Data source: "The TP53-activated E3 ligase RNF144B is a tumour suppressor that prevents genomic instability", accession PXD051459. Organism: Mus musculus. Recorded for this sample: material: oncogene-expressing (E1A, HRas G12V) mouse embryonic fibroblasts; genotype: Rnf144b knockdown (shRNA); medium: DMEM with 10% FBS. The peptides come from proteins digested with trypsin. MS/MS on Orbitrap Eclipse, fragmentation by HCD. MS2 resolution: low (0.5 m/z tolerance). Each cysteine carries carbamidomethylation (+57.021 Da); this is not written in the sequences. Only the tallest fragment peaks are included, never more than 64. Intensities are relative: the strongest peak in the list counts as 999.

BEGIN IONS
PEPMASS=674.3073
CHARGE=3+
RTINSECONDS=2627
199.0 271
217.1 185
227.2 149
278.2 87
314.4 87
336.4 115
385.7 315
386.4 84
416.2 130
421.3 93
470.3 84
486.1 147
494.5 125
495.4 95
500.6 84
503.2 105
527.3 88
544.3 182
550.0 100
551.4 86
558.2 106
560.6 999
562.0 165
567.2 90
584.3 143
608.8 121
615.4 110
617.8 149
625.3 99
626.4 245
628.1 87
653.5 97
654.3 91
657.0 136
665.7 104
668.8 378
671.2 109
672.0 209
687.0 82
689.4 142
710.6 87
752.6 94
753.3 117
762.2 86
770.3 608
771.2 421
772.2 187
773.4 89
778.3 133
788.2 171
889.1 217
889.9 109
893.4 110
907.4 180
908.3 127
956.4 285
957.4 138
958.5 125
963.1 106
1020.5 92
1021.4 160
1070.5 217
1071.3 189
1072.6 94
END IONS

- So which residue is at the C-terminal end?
  K (lysine).

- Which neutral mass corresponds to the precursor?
  Multiplying (m/z − 1.00728) by 3 gives a neutral mass of 2019.900 Da.

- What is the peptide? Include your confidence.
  {"PFGNSVSVYNGEPEHMEK": "almost certain"}

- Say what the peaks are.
  217.1 a2; 385.7 y6++; 416.2 b4; 503.2 b5; 544.3 y4; 562.0 b11++; 584.3 b6-H2O; 626.4 b12++; 689.4 b7; 710.6 y12++; 770.3 y6; 889.1 y16++; 956.4 y8; 957.4 y8 isotope; 1070.5 y9

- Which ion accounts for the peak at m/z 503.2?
  mz=503.2; ion=b5; description=the first 5 residues (PFGNS), charge 1+

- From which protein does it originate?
  Delta(14)-sterol reductase LBR (Lbr, Q3U9G9), residues 134 to 151.